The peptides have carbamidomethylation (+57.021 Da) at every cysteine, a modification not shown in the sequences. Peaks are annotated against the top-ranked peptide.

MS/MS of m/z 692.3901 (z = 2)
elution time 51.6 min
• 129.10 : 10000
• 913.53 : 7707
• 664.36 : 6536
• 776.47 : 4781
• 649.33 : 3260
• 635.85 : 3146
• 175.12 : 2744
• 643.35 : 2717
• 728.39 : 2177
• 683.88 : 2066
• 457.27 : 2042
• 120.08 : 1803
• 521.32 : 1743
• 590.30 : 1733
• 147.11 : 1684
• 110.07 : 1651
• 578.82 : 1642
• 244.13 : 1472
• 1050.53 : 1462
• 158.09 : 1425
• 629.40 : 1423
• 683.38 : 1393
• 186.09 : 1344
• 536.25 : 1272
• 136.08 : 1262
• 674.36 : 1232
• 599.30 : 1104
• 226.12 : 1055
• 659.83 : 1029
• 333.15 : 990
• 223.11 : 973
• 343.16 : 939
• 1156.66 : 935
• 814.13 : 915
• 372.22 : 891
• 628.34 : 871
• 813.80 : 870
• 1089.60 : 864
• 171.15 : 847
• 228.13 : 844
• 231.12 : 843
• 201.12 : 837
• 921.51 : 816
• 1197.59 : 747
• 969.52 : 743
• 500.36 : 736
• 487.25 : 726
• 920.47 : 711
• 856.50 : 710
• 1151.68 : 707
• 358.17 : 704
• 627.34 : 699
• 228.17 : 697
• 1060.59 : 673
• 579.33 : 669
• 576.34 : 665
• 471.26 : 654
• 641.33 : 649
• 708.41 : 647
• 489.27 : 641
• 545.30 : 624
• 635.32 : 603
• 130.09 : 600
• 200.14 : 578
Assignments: 175.12 -> y1 +R | 500.36 -> y4 +IIV | 629.40 -> y5 +E | 776.47 -> y6 +F | 913.53 -> y7 +H | 457.27 -> y7++ | 521.32 -> y8++ +K | 1156.66 -> y9 +D | 578.82 -> y9++ | 635.85 -> y10++ +N | 228.13 -> b2 +IN | 343.16 -> b3 +D | 471.26 -> b4 +K | 158.09 -> y1-NH3 | 627.34 -> y10-NH3++ | 590.30 -> b5-H2O | 200.14 -> a2 | 683.38 -> prec-H2O++ | 683.88 -> prec-NH3++ | 244.13 -> DK internal | 358.17 -> NDK internal | 110.07 -> imm(H) | 120.08 -> imm(F)
Rank 1: INDKHFEIIVR [99%]
Molecular formula: C63H102N18O17
Monoisotopic mass: 1382.7670 Da
Share of listed intensity explained: 43%
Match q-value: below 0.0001

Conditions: Proteins were digested with trypsin. MS instrument: Orbitrap Exploris 480 | fragmentation: HCD.